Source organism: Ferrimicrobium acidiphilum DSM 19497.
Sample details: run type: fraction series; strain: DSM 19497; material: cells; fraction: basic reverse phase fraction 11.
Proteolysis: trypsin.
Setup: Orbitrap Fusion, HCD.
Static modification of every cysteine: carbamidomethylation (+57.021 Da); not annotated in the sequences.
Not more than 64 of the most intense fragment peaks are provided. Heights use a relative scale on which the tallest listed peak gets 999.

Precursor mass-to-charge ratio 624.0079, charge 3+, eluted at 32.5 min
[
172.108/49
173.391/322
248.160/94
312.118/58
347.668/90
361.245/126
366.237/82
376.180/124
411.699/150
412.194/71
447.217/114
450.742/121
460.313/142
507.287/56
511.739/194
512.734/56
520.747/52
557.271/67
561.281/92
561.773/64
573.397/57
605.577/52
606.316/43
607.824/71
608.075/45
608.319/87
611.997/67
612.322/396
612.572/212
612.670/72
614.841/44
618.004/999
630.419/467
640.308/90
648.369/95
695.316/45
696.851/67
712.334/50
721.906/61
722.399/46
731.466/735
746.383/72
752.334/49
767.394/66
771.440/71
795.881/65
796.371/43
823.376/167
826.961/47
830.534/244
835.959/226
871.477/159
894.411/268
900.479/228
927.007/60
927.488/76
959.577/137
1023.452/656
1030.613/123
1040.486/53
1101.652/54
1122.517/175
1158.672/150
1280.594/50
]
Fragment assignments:
| m/z | ion |
|---|---|
| 618.004 | parent-H2O 3+ |
| 731.466 | y7 |
| 1023.452 | b10-NH3 |
| 630.419 | y6 |
| 894.411 | b9-NH3 |
| 830.534 | y8 |
| 835.959 | y16 2+ |
| 511.739 | b10-H2O 2+ |
| 1122.517 | b11-NH3 |
| 823.376 | b8-NH3 |
| 871.477 | y17 2+ |
| 1158.672 | y12 |
| 411.699 | b8-H2O 2+ |
| 460.313 | y4 |
| 959.577 | y9 |
| 361.245 | y3 |
| 376.180 | b7-H2O 2+ |
| 1030.613 | y10 |
| 447.217 | b9-H2O 2+ |
| 648.369 | y13 2+ |
| 248.160 | y2 |
| 347.668 | b6-H2O 2+ |
| 640.308 | b13-H2O 2+ |
| 366.237 | y7 2+ |
| 746.383 | b15-H2O 2+ |
| 412.194 | b8-NH3 2+ |
| 771.440 | y15 2+ |
| 557.271 | b5-H2O |
| 696.851 | b14-H2O 2+ |
| 721.906 | y14 2+ |
| 312.118 | b3-NH3 |
| 573.397 | y5 |
| 1101.652 | y11 |
| 1040.486 | b10 |
| 520.747 | b10 2+ |
| 1280.594 | b13-NH3 |
| 712.334 | b6 |
| 172.108 | a2 |
| 752.334 | b7-NH3 |
| 826.961 | y16-H2O 2+ |
| 695.316 | b6-NH3 |
Candidate sequences:
* QAEVFHGAAEVTGIVLTK [99%]
Molecular formula: C84H136N22O26 | Precursor error: +1.2 ppm | Backbone bonds with an ion: 16 of 17 | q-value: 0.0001 | From protein: Signal recognition particle receptor FtsY (ftsY, A0A0D8FW63) | Precursor neutral mass: 1869.002 Da | Stretches of unproven order: T17-K18